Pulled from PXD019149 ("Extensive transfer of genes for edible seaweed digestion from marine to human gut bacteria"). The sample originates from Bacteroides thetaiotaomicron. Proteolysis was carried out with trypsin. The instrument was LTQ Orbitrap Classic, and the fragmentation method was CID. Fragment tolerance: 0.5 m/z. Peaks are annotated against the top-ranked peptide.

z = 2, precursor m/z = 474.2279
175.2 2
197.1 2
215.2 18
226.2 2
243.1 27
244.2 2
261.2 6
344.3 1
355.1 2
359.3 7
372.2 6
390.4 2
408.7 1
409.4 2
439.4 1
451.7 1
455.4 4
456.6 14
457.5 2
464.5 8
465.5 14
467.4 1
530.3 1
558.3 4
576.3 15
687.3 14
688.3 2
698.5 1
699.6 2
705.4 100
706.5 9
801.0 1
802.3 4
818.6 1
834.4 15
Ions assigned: a_2 215.2, b_2 243.1, y_2 261.2, y_3 390.4, precursor-H2O(2+) 465.5, y_4 576.3, b_5 687.3, y_5 705.4, y_5+i 706.5, y_6 834.4
Peptide matches:
1. IEEWENK, probability 99%
Formula: C42H62N10O15
Calculated mass: 946.4396 Da
Matched intensity: 75%
Backbone bonds with an ion: 5 of 6
Source protein: 3-isopropylmalate dehydratase small subunit (leuD, A0A0P0FCJ6)
Protein positions: 191-197
Precursor neutral mass: 946.441 Da